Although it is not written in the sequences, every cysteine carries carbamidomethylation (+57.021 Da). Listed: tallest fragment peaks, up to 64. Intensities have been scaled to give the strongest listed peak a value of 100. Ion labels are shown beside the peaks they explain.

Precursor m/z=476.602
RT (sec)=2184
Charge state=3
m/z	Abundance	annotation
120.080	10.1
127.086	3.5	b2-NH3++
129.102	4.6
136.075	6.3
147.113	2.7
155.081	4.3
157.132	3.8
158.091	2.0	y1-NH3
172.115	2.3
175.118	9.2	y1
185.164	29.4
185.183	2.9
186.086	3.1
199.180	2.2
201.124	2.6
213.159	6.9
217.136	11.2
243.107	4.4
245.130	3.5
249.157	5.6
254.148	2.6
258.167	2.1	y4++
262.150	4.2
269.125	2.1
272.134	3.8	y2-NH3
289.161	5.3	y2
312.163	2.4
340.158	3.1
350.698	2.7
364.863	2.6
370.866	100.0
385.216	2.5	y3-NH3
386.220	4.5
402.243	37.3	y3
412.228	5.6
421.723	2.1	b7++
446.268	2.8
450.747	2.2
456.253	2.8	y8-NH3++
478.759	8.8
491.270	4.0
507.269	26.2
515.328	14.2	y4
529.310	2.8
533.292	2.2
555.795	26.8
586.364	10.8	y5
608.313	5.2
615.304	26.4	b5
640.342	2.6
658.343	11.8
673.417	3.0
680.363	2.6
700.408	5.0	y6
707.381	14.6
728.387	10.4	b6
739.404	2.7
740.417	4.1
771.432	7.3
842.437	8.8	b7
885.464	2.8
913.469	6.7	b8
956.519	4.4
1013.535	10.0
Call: LRETDLNAIINR
Reliability: 99%
Mods: none
Chemical formula: C60H106N20O20
Backbone bonds with an ion: 7 of 11
From protein: Serrate RNA effector molecule homolog (srrt-1, Q966L5)
Measured neutral mass: 1426.784 Da
Order not shown by the fragments: L1-D5

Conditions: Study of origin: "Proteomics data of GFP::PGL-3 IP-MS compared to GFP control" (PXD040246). This one is from Caenorhabditis elegans. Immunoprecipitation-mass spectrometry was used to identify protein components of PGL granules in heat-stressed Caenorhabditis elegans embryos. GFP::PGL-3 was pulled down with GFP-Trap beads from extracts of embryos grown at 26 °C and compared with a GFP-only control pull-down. Sample details: material: embryos; treatment: heat stress (26 °C); extract: GFP-Trap immunoprecipitation. Enzymatic digestion was performed using trypsin. Instrument and fragmentation method: Orbitrap Exploris 480, HCD.